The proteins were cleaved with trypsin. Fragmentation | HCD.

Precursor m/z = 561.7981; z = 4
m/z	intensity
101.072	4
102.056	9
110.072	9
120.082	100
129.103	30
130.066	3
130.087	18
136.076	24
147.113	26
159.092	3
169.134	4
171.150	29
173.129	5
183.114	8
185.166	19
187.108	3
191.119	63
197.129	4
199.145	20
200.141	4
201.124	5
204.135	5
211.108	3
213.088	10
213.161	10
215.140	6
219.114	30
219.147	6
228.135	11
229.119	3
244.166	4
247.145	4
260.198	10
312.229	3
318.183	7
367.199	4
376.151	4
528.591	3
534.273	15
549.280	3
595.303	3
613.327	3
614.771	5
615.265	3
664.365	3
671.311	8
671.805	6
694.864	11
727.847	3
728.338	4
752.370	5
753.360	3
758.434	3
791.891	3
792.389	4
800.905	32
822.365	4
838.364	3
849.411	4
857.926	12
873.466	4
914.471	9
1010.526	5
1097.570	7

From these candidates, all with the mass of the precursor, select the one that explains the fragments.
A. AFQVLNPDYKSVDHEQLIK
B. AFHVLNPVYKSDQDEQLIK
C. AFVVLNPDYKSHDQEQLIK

Option C. Matched fragment ions of the b and y series: 3 for A, 4 for B and 16 for C.

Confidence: confident, 99%
Fragment matches: 147.113 [y1]; 260.198 [y2]; 758.434 [y6]; 873.466 [y7]; 1010.526 [y8]; 1097.570 [y9]; 549.280 [y9^2+]; 613.327 [y10^2+]; 694.864 [y11^2+]; 752.370 [y12^2+]; 800.905 [y13^2+]; 534.273 [y13^3+]; 857.926 [y14^2+]; 914.471 [y15^2+]; 219.114 [b2]; 318.183 [b3]; 129.103 [y1-H2O]; 130.087 [y1-NH3]; 791.891 [y13-H2O^2+]; 792.389 [y13-NH3^2+]; 849.411 [y14-NH3^2+]; 191.119 [a2]; 171.150 [int. VV-CO]; 185.166 [int. VL-CO]; 199.145 [int. VV]; 200.141 [int. LN-CO]; 213.088 [int. PD]; 213.161 [int. VL]; 228.135 [int. LN]; 247.145 [int. FV]; 312.229 [int. VVL]; 376.151 [int. PDY]; 728.338 [int. PDYKSH]; 101.072 [immonium Q]; 102.056 [immonium E]; 110.072 [immonium H]; 120.082 [immonium F]; 136.076 [immonium Y]